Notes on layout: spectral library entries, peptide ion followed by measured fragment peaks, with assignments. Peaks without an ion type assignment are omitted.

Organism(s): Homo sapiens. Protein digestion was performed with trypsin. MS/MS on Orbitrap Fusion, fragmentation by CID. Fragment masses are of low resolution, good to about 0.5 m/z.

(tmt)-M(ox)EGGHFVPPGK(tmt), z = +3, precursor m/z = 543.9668
265.7: 9 [y3++]; 314.5: 78 [y4++]; 376.4: 3 [y1+]; 379.4: 7 [b5++]; 433.4: 7 [y2+]
434.5: 2 [y2+ iso1]; 453.0: 36 [b6++]; 502.6: 100 [b7++]; 530.3: 14 [y3+]; 627.4: 48 [y4+]
628.4: 18 [y4+ iso1]; 726.4: 3 [y5+]; 727.4: 1 [y5+ iso1]; 1003.2: 20 [b7+]
Estimated confidence: 0.99

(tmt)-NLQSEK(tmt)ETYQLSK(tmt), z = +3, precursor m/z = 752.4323
344.3: 16 [b1+]; 376.4: 19 [y1+]; 457.4: 14 [b2+]; 463.4: 39 [y2+]; 464.3: 8 [y2+ iso1]
576.5: 35 [y3+]; 577.5: 8 [y3+ iso1]; 585.5: 21 [b3+]; 644.6: 78 [b7++]; 672.5: 17 [b4+]
695.1: 47 [b8++]; 704.6: 36 [y4+]; 728.2: 42 [y8++]; 776.6: 44 [b9++]; 792.5: 11 [y9++]
836.0: 44 [y10++]; 840.5: 100 [b10++]; 897.0: 37 [b11++]; 900.2: 28 [y11++]; 940.6: 25 [b12++]
956.8: 23 [y12++]
Estimated confidence: 0.99

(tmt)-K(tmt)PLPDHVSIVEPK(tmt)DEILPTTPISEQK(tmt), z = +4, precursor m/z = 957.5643
376.3: 6 [y1+]; 466.0: 8 [y6++]; 504.3: 5 [y2+]; 505.5: 71 [b5++]; 574.1: 38 [b6++]
587.4: 11 [b1+]; 615.3: 14 [y3-H2O+ or y9++]; 623.6: 37 [b7++]; 633.4: 5 [y3+]; 666.8: 10 [b8++]
720.3: 17 [y4+]; 721.4: 5 [y4+ iso1]; 723.6: 16 [b9++]; 773.2: 23 [b10++]; 797.4: 8 [b3+]
829.3: 40 [b16+++]; 833.3: 4 [y5+]; 837.6: 37 [b11++]; 867.0: 100 [b17+++]; 930.3: 50 [y6+]
1009.4: 13 [b5+]; 1010.4: 5 [b5+ iso1]; 1031.4: 8 [y7+]; 1077.5: 34 [y15++]; 1132.6: 8 [y8+]
1142.1: 13 [y16++]; 1229.5: 37 [y9+]; 1230.5: 22 [y9+ iso1]; 1243.4: 25 [b16++]; 1248.2: 11 [y18++]
1291.6: 30 [y19++]; 1300.1: 63 [b17++]; 1341.4: 11 [y20++]; 1410.1: 37 [y21++]
Estimated confidence: 0.99